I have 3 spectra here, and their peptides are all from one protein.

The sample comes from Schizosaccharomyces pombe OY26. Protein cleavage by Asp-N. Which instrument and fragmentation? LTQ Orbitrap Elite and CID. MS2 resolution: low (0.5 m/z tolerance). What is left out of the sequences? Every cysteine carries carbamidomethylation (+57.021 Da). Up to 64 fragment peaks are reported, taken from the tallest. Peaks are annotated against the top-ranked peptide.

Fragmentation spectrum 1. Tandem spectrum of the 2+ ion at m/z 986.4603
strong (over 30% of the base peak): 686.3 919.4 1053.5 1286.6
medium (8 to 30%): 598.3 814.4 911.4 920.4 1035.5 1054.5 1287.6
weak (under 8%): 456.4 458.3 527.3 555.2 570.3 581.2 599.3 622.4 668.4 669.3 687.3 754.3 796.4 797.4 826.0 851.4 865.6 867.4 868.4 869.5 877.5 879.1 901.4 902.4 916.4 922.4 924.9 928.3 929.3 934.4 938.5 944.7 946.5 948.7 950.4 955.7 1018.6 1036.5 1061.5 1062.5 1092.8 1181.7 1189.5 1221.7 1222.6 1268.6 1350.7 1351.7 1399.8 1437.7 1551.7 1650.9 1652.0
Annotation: y6 (622.4), y9 (919.4), y11 (1061.5), y12 (1189.5), y13 (1286.6), y14 (1399.8), b4 (458.3), b6 (686.3), b8 (911.4), b10 (1053.5), b12 (1221.7), b13 (1350.7), b14 (1437.7), b15 (1551.7), b16 (1650.9), y9-H2O (901.4), y13-H2O (1268.6), b5-H2O (555.2), b6-H2O (668.4), b10-H2O (1035.5), b6 isotope (687.3), y9 isotope (920.4), b10 isotope (1054.5), y11 isotope (1062.5), b12 isotope (1222.6), y13 isotope (1287.6), b13 isotope (1351.7), b16 isotope (1652.0)
Sequence: DKVDDIPQAAPAESNVSES
Estimated confidence: confident

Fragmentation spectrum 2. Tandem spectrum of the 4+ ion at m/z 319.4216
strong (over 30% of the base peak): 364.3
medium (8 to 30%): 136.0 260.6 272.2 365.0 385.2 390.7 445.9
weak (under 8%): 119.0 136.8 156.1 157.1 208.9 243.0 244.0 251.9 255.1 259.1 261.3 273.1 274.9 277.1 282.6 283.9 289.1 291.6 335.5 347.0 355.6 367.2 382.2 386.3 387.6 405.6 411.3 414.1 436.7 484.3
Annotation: y6++ (364.3), y7++ (445.9), b2 (272.2), b3 (385.2), b4++ (274.9), b2-NH3 (255.1), immonium Y (136.0), b3 isotope (386.3)
Sequence: DRLYGWHSIK
Estimated confidence: confident

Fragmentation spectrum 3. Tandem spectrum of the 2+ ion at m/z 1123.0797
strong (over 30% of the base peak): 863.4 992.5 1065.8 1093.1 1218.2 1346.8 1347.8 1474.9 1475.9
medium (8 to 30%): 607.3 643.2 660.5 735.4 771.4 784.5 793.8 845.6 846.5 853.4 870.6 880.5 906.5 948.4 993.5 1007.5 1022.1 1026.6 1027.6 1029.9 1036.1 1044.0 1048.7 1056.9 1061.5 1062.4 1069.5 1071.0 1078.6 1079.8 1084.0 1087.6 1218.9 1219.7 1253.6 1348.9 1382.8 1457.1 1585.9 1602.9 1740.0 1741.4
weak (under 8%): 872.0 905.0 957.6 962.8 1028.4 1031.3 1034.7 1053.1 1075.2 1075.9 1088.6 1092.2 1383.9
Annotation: y5 (607.3), y6 (735.4), y7 (863.4), y8 (992.5), y11 (1346.8), y12 (1474.9), y13 (1602.9), y14 (1740.0), y14++ (870.6), y18++ (1065.8), b6 (643.2), b7 (771.4), b9 (1027.6), b11 (1253.6), b12 (1382.8), b16++ (962.8), y7-NH3 (846.5), y9-H2O (1087.6), y13-NH3 (1585.9), y8 isotope (993.5), b9 isotope (1028.4), y11 isotope (1347.8), b12 isotope (1383.9), y12 isotope (1475.9)
Sequence: DAFTAHQKKILEQKREESS
Estimated confidence: confident

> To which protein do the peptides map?
Eukaryotic translation initiation factor 5B (SPAC56F8.03, Q10251).

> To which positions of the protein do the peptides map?
DKVDDIPQAAPAESNVSES (462-480), DRLYGWHSIK (612-621), DAFTAHQKKILEQKREESS (920-938).

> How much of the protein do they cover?
48 of 1079 amino acid residues (4%).